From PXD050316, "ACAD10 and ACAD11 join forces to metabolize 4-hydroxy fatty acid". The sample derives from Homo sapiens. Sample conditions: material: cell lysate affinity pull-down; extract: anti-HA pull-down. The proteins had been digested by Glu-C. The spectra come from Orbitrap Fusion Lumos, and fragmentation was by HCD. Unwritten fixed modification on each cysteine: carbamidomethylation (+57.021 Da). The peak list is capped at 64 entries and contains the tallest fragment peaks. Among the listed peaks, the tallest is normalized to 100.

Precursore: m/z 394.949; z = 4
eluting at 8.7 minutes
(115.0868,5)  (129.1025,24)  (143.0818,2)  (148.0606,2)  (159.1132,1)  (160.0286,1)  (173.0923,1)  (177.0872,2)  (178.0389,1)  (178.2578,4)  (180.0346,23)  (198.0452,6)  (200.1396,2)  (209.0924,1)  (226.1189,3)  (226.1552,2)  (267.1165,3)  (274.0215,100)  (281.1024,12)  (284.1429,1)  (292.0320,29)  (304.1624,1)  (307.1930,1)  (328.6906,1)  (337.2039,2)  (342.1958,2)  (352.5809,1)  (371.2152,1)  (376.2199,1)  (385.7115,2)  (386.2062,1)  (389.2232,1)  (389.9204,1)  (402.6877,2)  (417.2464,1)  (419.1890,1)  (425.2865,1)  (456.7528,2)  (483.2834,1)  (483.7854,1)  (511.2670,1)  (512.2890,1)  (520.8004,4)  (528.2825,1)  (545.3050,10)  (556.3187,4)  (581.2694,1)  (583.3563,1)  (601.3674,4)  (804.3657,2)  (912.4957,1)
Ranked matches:
  TKSVDKNPCKDRE (confidence 90%)
PTMs: only the fixed ones
Molecular formula: C63H109N21O24S
Bonds covered: 5 of 12
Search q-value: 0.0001
Organism: Homo sapiens
Measured neutral mass: 1575.767 Da
Order not fixed by the main ion series: T1-V4, D5-N7, P8-K10
Labelled peaks:
- y1, 148.0606
- y2, 304.1624
- y3, 419.1890
- y6, 804.3657
- y6^2+, 402.6877
- y9^2+, 581.2694